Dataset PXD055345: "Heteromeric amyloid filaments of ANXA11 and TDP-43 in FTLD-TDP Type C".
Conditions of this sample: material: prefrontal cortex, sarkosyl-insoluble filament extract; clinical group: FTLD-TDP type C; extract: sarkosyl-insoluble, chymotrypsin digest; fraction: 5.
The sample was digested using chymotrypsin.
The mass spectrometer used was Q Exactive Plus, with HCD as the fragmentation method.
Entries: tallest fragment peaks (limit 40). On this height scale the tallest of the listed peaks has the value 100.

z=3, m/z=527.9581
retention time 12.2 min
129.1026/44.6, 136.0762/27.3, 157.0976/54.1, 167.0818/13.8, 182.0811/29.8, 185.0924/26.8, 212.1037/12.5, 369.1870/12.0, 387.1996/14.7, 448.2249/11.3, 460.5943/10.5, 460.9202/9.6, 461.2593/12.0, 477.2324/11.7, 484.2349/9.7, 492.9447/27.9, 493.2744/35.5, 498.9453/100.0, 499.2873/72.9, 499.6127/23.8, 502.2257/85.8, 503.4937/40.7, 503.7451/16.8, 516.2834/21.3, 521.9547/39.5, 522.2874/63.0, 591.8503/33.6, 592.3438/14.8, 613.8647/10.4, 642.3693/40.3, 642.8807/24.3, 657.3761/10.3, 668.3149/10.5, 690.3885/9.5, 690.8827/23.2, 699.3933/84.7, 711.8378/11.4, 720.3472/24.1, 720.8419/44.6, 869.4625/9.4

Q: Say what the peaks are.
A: 182.0811 [y1], 484.2349 [y4], 869.4625 [y8], 499.2873 [y9^2], 591.8503 [y11^2], 642.3693 [y12^2], 699.3933 [y13^2], 498.9453 [y14^3], 185.0924 [b2], 493.2744 [b10^2], 613.8647 [b12^2], 657.3761 [b13^2], 690.3885 [y13-18^2], 690.8827 [y13-17^2], 167.0818 [b2-18], 157.0976 [a2], 521.9547 [precursor-18^3], 522.2874 [precursor-17^3], 212.1037 [int PN], 136.0762 [imm. Y]

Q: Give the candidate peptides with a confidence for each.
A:
* SPNTGKKSGKIKSSY, probability 99%